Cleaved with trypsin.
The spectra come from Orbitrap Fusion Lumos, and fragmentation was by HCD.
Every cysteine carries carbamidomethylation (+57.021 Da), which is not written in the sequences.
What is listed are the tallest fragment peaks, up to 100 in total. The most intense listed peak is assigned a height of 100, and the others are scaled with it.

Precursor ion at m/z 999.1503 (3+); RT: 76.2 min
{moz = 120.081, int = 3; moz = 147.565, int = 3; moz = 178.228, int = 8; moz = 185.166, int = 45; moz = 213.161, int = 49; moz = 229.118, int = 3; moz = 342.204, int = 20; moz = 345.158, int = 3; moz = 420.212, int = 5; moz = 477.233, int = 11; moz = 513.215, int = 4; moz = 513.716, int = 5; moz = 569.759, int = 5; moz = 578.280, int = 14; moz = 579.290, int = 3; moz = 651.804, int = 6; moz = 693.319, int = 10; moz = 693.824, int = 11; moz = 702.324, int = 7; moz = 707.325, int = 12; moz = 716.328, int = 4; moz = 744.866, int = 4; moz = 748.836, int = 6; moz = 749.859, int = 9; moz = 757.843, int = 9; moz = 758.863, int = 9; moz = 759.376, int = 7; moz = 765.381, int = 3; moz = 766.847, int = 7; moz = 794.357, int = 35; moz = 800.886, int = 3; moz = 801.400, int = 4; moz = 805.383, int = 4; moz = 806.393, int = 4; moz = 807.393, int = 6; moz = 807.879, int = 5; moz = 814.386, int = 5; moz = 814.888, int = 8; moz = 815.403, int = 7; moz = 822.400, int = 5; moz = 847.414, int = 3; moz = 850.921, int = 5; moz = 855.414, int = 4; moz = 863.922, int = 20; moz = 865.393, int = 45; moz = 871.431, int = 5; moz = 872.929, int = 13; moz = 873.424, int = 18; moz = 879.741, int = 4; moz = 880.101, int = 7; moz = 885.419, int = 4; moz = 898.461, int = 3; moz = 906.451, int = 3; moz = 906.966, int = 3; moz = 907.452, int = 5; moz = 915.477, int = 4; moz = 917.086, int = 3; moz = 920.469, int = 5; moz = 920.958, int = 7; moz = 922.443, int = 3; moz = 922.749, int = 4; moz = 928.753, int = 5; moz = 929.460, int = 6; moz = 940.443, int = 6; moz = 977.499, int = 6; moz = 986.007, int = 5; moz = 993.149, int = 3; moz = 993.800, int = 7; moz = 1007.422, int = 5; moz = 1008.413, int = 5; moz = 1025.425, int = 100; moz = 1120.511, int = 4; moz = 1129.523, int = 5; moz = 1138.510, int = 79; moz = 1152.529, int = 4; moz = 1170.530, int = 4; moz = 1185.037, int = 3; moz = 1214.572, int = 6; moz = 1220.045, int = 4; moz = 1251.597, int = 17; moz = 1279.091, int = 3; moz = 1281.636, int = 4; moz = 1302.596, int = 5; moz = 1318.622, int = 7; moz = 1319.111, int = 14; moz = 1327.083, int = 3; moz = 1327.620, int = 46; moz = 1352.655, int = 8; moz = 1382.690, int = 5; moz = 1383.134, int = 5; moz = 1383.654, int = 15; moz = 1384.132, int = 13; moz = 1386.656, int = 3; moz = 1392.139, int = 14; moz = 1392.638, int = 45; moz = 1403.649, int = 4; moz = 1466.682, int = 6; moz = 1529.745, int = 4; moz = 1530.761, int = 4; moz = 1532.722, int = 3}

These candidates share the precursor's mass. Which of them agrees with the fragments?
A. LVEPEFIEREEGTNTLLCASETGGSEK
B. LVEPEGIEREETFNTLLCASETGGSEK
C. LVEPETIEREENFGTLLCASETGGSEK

Select B (LVEPEGIEREETFNTLLCASETGGSEK). Matched b and y ions by option: 25 for A, 28 for B and 22 for C.

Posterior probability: 99%
Peak labels:
120.081 → imm. F
185.166 → a(2)
213.161 → b(2)
229.118 → internal VE
342.204 → b(3)
345.158 → y(7)-H2O²⁺
420.212 → y(4)
477.233 → y(5)
513.215 → y(10)²⁺
513.716 → y(10)²⁺ 13C
569.759 → y(11)²⁺
578.280 → y(6)
707.325 → y(7)
765.381 → b(13)²⁺
794.357 → y(8)
822.400 → b(14)²⁺
863.922 → b(15)-H2O²⁺
865.393 → y(9)
872.929 → b(15)²⁺
873.424 → b(15)²⁺ 13C
885.419 → y(24)³⁺
920.469 → b(16)-H2O²⁺
920.958 → b(16)-NH3²⁺
929.460 → b(16)²⁺
977.499 → b(17)-NH3²⁺
986.007 → b(17)²⁺
993.149 → precursor-H2O³⁺
1007.422 → y(10)-H2O
1025.425 → y(10)
1129.523 → y(20)²⁺
1138.510 → y(11)
1214.572 → y(22)²⁺
1251.597 → y(12)
1279.091 → y(23)²⁺
1281.636 → b(11)
1318.622 → y(24)-H2O²⁺
1319.111 → y(24)-NH3²⁺
1327.620 → y(24)²⁺
1352.655 → y(13)
1382.690 → b(12)
1383.134 → y(25)-H2O²⁺
1392.139 → y(25)²⁺
1392.638 → y(25)²⁺ 13C
1466.682 → y(14)
1529.745 → b(13)
1530.761 → b(13) 13C